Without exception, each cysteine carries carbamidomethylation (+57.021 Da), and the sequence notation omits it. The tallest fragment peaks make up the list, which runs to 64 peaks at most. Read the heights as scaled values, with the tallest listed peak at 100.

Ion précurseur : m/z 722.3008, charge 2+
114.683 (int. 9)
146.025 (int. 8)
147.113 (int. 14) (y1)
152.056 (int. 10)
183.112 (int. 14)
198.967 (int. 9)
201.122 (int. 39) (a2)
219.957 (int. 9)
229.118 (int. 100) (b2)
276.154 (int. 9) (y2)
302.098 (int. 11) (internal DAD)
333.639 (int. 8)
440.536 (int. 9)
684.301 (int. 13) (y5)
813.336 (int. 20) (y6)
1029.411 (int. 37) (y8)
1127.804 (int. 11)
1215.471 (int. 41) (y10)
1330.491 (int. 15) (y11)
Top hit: IDADSEECFTEK
Posterior probability: 0.99
Alternatives: -
Modifications: only the fixed ones
Calculated mass: 1442.5871 Da
Error: -0.1 ppm
Precursor neutral mass: 1442.587 Da
Stretches of unproven order: A3-D4, S5-E6, C8-T10

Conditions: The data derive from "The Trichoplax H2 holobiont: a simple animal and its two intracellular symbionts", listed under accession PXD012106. The sample is from Trichoplax sp. H2. The sample: material: whole animals. Protease: trypsin. Acquisition details: instrument Q Exactive, fragmentation HCD.